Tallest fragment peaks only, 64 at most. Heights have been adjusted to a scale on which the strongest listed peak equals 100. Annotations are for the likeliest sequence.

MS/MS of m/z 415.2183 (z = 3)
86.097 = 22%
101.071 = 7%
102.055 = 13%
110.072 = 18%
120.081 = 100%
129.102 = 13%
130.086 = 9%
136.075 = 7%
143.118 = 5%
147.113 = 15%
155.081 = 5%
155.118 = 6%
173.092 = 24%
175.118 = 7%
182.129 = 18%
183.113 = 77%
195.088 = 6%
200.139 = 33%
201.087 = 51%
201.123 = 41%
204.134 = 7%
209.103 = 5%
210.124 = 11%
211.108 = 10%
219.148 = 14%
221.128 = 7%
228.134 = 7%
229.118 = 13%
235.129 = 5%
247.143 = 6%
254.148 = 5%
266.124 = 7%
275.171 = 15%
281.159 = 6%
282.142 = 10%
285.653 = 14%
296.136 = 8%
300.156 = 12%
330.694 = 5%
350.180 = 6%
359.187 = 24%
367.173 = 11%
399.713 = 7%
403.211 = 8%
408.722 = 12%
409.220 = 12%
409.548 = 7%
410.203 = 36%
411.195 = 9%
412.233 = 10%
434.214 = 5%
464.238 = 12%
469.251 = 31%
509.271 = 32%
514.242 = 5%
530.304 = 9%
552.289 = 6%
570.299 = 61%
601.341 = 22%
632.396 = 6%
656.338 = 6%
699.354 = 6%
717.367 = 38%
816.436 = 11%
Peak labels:
mz,ion
120.081,imm F
570.299,y6+
201.087,internal AE
201.123,internal EV-CO
717.367,y7+
410.203,b4-H2O+
200.139,a2+
509.271,b5-H2O+
469.251,y5+
173.092,internal AE-CO
359.187,y7++
110.072,imm H
275.171,y3+
147.113,y1+
285.653,y6++
219.148,internal VF-CO
229.118,internal EV
102.055,imm E
129.102,y1-H2O+
409.220,parent-H2O+++
464.238,y9-H2O++
300.156,internal VAE
408.722,y8++
816.436,y8+
210.124,b2-H2O+
367.173,internal TGHA
282.142,b3-NH3+
412.233,y4+
211.108,b2-NH3+
130.086,y1-NH3+
296.136,internal TGH
409.548,parent-NH3+++
204.134,y2+
228.134,b2+
399.713,y8-H2O++
266.124,internal GHA
101.071,a1+
699.354,y7-H2O+
247.143,internal VF
195.088,internal GH
281.159,b3-H2O+
656.338,b6-H2O+
350.180,y7-H2O++
552.289,y6-H2O+
235.129,y5++
209.103,internal HA
Interpretation: QVAEVFTGHAGK
Confidence: near certain
Chemical formula: C55H86N16O17
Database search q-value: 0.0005
Precursor neutral mass: 1242.633 Da
Order not shown by the fragments: Q1-V2, A3-E4

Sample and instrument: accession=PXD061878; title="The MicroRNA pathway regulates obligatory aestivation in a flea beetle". Origin (species): Psylliodes chrysocephalus. Sample conditions: material: whole body, adult females (pool of 4). Proteolysis was carried out with trypsin. Instrument and fragmentation method: Q Exactive, HCD.